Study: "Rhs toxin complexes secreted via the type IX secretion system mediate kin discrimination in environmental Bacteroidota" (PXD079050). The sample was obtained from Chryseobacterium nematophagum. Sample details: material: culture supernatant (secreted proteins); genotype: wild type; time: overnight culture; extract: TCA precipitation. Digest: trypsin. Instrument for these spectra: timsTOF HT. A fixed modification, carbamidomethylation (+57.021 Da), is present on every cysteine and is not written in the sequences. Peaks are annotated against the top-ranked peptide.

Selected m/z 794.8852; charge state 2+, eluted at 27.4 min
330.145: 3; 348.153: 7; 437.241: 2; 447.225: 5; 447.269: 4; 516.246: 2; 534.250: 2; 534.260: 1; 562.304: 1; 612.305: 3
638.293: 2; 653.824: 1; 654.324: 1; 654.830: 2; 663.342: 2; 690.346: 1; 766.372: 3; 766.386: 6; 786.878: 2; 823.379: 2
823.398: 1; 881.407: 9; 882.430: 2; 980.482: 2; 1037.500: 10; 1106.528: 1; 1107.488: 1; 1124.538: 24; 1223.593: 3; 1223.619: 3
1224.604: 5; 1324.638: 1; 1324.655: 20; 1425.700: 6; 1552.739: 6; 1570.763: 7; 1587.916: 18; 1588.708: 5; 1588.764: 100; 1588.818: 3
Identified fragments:
m/z 447.269: y_4
m/z 562.304: y_5
m/z 766.386: y_7
m/z 881.407: y_8
m/z 980.482: y_9
m/z 1037.500: y_10
m/z 1124.538: y_11
m/z 1223.593: y_12
m/z 612.305: y_12^2+
m/z 1324.655: y_13
m/z 1425.700: y_14
m/z 823.379: b_8
m/z 1106.528: y_11-H2O
m/z 653.824: y_13-H2O^2+
m/z 654.324: y_13-NH3^2+
m/z 348.153: b_3-H2O
m/z 447.225: b_4-H2O
m/z 534.260: b_5-H2O
m/z 690.346: b_7-H2O
m/z 1588.764: precursor
m/z 654.830: y_13-NH3^2+ isotope
Putative IDs:
* YTTVSGVDGFDGSRK 99%
Elemental formula: C68H105N19O25
Calculated mass: 1587.7529 Da
Mass error: +1.9 ppm
Matched intensity: 75%
Bonds covered: 10 of 14
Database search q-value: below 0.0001
Precursor neutral mass: 1587.756 Da